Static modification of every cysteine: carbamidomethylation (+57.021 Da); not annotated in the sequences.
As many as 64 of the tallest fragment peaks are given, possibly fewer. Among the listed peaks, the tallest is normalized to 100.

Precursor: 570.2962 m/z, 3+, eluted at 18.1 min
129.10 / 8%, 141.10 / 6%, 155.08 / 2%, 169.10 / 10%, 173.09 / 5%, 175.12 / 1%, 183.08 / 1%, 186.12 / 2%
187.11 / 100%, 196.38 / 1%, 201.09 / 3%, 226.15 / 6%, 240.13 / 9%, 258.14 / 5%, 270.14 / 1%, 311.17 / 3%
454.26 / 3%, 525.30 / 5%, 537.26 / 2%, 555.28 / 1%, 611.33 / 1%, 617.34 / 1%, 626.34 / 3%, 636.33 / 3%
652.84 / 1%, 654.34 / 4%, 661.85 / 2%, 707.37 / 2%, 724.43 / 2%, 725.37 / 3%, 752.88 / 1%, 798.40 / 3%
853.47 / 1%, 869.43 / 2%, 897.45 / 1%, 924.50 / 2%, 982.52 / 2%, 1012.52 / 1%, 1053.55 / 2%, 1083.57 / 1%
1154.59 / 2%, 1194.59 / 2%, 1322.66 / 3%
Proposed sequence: EKEPASTPKPAAEPEK
How sure: 90%
Mods: none
Chemical formula: C74H121N19O27
Monoisotopic mass: 1707.8679 Da
Mass error: -0.7 ppm
Bonds covered: 4 of 15
Protein's organism: Sordaria macrospora
Neutral mass: 1707.867 Da
Stretches of unproven order: E1-K2, P4-A5, S6-E13, P14-K16
Annotation:
* 129.10 = y1-H2O
* 141.10 = internal-PA-CO
* 169.10 = internal-PA
* 173.09 = internal-AE-CO
* 183.08 = internal-AE-H2O
* 187.11 = y3++
* 201.09 = internal-AE
* 226.15 = internal-PK
* 240.13 = b2-H2O
* 258.14 = b2
* 537.26 = b5-H2O
* 555.28 = b5
* 652.84 = y13-H2O++
* 661.85 = y13++

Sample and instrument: The sample was sourced from Sordaria macrospora. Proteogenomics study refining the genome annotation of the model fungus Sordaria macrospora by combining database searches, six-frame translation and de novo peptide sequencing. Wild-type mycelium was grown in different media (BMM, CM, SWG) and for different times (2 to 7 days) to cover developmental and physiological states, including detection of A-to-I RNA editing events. Sample details: strain: R19027 (wild type); genotype: wild type; genome: PRJNA391581; material: mycelium; time: 7 days; medium: BMM liquid medium; method: trypsin digestion, pH 8. Proteins were digested with trypsin.